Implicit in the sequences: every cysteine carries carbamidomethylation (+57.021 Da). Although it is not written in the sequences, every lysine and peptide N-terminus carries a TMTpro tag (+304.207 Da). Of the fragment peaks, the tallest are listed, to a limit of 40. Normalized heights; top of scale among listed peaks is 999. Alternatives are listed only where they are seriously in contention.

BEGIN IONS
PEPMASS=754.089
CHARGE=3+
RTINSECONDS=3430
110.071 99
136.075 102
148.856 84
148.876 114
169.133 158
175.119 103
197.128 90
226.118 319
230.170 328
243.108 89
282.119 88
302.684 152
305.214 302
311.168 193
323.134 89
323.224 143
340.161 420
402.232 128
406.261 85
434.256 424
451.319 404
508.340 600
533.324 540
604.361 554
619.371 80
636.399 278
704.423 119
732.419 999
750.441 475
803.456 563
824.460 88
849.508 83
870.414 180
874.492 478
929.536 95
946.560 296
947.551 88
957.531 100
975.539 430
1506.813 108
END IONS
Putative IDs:
- EVAQAATPQNPVNQGK - very strong
Modifications: only the fixed ones
Molecular formula: C85[13C]14H164N24[15N]4O31
Monoisotopic mass: 2259.2468 Da
Matched intensity: 80%
Cleavages seen: 13 of 15
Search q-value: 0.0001
Taxon: Mus musculus
Residues the ladder does not order: P8-N10
What each peak is:
169.133,int PV-CO
197.128,int PV
226.118,int PQ
243.108,int QN
305.214,cleaved tag
340.161,int PQN
406.261,a1
434.256,b1
451.319,y1
508.340,y2
533.324,b2
604.361,b3
619.371,y3-NH3
636.399,y3
704.423,a4
732.419,b4
750.441,y4
803.456,b5
849.508,y5
874.492,b6
929.536,y6-NH3
946.560,y6
947.551,a7
957.531,b7-H2O
975.539,b7

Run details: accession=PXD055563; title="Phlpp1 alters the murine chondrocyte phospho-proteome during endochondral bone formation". Sample species: Mus musculus. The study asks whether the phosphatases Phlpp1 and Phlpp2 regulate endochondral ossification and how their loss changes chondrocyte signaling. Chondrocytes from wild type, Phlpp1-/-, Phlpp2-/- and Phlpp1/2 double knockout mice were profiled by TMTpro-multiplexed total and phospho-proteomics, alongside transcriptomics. Recorded for this sample: material: chondrocytes; extract: total protein (unenriched); fraction: 12. Digested with trypsin. Instrument used: Orbitrap Fusion Lumos.